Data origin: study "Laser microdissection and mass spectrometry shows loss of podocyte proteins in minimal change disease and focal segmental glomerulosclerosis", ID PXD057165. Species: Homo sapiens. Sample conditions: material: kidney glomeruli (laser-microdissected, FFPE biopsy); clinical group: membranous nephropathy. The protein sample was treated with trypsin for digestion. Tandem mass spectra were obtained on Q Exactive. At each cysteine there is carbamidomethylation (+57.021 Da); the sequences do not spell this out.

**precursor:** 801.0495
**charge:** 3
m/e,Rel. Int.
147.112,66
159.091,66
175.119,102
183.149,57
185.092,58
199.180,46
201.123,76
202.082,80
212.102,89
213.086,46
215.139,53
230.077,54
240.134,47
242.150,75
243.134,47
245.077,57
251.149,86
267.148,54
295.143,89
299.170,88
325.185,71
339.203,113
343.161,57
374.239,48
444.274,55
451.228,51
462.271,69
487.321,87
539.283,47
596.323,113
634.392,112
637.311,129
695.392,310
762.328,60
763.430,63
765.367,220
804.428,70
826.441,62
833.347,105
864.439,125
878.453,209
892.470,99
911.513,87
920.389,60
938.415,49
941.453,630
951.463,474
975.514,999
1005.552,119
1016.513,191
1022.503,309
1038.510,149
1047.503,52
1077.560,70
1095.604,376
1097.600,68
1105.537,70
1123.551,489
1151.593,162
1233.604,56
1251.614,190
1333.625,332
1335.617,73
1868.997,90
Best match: SNMGFGFTIIGGDEPDEFLQVK 0.90
Elemental formula: C108H161N25O35S
Intensity explained: 25%
Bond coverage: 9 of 21
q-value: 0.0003
Taxon: Homo sapiens
Stretches of unproven order: S1-N2, M3-I10, G11-E14, Q20-V21
Marked peaks: 147.112: y1, 202.082: b2, 230.077: internal-GGD, 343.161: internal-IGGD, 374.239: y3, 487.321: y4, 634.392: y5, 763.430: y6, 878.453: y7, 938.415: b9-17, 975.514: y8, 1333.625: y12